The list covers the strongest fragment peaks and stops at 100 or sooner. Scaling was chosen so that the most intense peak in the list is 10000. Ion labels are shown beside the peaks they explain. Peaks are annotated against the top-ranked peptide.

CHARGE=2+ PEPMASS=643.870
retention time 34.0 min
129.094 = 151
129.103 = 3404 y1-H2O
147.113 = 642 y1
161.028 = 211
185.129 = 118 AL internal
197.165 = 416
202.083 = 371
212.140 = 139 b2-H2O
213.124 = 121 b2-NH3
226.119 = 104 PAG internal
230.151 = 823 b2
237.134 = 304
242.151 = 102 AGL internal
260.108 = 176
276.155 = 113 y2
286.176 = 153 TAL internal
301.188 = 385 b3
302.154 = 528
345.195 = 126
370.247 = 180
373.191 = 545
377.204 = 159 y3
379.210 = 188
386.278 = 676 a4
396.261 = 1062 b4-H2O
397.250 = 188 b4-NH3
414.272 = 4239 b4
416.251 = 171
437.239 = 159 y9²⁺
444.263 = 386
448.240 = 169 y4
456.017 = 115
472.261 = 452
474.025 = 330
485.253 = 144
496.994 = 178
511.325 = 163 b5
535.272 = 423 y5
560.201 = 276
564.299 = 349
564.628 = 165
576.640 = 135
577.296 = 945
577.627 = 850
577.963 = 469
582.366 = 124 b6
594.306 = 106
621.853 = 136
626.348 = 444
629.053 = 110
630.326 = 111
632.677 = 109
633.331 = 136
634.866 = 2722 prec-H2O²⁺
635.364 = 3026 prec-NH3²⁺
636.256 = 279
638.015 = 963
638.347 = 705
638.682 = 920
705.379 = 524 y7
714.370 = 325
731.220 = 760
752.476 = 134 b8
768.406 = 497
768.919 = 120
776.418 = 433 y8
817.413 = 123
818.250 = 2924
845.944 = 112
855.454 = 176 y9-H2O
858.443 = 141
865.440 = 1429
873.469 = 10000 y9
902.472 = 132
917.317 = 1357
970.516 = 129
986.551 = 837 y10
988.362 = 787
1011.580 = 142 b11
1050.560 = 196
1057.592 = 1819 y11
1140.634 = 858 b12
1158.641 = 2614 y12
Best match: KTALPAGLSATEK
P(correct): 99%
Next best: none close
Explained intensity: 63%
Backbone bonds with an ion: 11 of 12
Protein: Coiled-coil domain-containing protein 93 (CCDC93, Q567U6)
Protein's organism: Homo sapiens
Observed mass: 1285.725 Da
Stretches of unproven order: G7-L8

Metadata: The biological source of the sample is Homo sapiens. The enzyme used for digestion was trypsin. The fragmentation method was HCD.